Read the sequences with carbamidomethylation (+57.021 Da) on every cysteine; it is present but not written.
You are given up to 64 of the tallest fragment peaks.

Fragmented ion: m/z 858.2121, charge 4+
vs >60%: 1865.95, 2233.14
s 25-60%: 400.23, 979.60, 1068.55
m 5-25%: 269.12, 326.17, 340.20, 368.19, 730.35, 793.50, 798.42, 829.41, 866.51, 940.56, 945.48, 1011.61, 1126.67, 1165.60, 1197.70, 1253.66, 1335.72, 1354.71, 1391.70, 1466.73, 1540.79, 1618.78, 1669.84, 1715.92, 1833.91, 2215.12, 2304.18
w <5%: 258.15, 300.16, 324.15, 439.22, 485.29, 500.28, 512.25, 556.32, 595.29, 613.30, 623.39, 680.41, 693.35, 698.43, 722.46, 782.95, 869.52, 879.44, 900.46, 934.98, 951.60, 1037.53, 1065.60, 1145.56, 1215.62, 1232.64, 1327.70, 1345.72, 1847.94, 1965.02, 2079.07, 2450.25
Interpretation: SVAGGKPVLGLFAPGNVPVEWTGKPAAVGGTDPQR (confidence 99%)
Monoisotopic mass: 3428.8205 Da
Backbone bonds with an ion: 18 of 34
From protein: Alkaline phosphatase (phoA2, A0ABY3Z2N8)
Residues: 251-285
Precursor neutral mass: 3428.819 Da
Annotation:
mz,ion
258.15,b3
269.12,int. PGN
326.17,int. PVE
340.20,int. GGKP
368.19,int. PGNV
400.23,y3
500.28,b6
512.25,int. PVEW
613.30,int. PVEWT
730.35,y7
782.95,b17(2+)
829.41,y8
866.51,b10
900.46,y9
951.60,a11
979.60,b11
1068.55,y11
1126.67,b12
1197.70,b13
1253.66,y13
1354.71,y14
1540.79,y15
1669.84,y16
1847.94,y18-H2O
1865.95,y18
1965.02,y19
2079.07,y20
2215.12,y22-H2O
2233.14,y22
2304.18,y23

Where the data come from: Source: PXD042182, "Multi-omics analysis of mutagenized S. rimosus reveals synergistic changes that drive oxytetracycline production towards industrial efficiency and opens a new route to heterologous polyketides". Sample species: Streptomyces rimosus subsp. rimosus. Sample details: material: cells. Enzyme: trypsin. Recorded on Q Exactive HF. Charge deconvolution was applied to those fragments whose charge was readable.